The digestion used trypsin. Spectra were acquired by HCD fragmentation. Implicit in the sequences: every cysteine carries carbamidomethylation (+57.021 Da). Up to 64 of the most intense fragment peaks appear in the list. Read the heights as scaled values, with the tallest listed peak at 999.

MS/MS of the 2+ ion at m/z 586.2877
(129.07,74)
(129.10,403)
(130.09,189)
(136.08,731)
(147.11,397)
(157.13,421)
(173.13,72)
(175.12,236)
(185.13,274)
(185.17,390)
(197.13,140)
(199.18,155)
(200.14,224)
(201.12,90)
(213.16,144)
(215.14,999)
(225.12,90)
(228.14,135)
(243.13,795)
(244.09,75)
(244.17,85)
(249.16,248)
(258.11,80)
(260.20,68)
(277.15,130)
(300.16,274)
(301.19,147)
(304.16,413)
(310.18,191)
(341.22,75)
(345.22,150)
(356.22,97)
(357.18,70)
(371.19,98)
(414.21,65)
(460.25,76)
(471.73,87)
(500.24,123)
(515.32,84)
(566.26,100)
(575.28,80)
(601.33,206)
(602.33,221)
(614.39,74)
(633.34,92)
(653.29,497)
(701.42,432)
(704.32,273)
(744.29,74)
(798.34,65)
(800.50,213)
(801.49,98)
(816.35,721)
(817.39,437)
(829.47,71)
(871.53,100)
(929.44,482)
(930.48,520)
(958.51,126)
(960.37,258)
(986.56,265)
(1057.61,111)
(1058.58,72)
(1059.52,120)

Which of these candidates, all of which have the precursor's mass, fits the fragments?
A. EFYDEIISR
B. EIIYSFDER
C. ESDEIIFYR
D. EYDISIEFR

Which one? B, EIIYSFDER.

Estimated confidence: 0.99
Fragment annotation: 175.12 (y(1)+); 304.16 (y(2)+); 566.26 (y(4)+); 653.29 (y(5)+); 816.35 (y(6)+); 929.44 (y(7)+); 243.13 (b(2)+); 356.22 (b(3)+); 798.34 (y(6)-H2O+); 225.12 (b(2)-H2O+); 215.14 (a(2)+); 136.08 (immonium Y)
Further peaks fit a co-eluting peptide: LADAVSVTLGPK [z=2] - 147.11 (y(1)+); 185.13 (b(2)+); 244.17 (y(2)+); 300.16 (b(3)+); 371.19 (b(4)+); 515.32 (y(5)+); 614.39 (y(6)+); 701.42 (y(7)+); 871.53 (y(9)+)